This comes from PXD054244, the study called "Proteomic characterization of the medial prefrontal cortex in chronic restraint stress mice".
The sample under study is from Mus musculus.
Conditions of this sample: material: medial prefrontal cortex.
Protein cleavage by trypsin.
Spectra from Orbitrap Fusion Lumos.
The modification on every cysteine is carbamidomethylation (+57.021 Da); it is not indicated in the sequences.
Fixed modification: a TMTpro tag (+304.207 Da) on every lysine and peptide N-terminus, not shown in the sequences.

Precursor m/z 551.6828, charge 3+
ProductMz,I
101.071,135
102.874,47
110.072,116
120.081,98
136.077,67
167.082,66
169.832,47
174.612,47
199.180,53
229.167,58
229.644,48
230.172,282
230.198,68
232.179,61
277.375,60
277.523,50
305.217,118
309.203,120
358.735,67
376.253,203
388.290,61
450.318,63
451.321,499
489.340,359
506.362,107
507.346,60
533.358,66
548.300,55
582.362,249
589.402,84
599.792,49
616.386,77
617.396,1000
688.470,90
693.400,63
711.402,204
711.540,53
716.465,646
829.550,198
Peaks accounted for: 617.40 b3+, 716.47 b4+, 451.32 y1+, 489.34 b2+, 582.36 y2+, 711.40 y3+, 376.25 b1+, 829.55 b5+, 101.07 imm Q, 305.22 tag ion, 688.47 a4+, 589.40 a3+, 693.40 y3-H2O+
Match: ALQVLIEMK, very high, 99%
PTMs: only the fixed ones
Chemical formula: C63[13C]14H135N13[15N]4O19S
Matched intensity: 66%